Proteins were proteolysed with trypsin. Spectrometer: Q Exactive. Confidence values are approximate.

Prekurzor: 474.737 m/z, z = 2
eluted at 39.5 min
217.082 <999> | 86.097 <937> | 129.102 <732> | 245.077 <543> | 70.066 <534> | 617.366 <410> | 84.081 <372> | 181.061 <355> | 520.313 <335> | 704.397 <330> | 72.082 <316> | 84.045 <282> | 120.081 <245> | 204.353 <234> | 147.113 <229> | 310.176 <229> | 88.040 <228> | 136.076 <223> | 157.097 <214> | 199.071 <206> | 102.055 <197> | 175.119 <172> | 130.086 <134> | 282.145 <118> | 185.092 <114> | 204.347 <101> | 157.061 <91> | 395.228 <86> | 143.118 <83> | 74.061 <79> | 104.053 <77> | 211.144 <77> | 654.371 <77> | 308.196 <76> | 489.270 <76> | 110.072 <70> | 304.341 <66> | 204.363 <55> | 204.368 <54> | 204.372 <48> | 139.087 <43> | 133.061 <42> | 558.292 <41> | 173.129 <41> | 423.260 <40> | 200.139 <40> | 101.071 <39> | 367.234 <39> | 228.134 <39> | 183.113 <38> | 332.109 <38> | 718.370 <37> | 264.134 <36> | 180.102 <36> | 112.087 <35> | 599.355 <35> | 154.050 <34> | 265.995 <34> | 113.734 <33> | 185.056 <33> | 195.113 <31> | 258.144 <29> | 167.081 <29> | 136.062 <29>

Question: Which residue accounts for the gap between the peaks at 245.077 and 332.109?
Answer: Delta = 87.032; match: serine (S) (residue mass 87.032).

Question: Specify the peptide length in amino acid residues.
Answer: Number of residues: 8.

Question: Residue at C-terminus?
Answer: That is lysine (K).

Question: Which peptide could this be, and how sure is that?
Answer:
1) DESPPLYK [confident, 99%]

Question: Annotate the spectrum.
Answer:
70.066: imm P
84.045: imm E-H2O
84.081: imm K-NH3
86.097: imm L/I
88.040: a(1)
102.055: imm E
129.102: y(1)-H2O
130.086: y(1)-NH3
136.076: imm Y
147.113: y(1)
157.097: internal-SP-CO
167.081: internal-SP-H2O
185.092: internal-SP
195.113: internal-PP
211.144: internal-PL
217.082: a(2)
245.077: b(2)
264.134: internal-SPP-H2O
282.145: internal-SPP
308.196: internal-PPL
310.176: y(2)
332.109: b(3)
395.228: internal-SPPL
423.260: y(3)
520.313: y(4)
617.366: y(5)
704.397: y(6)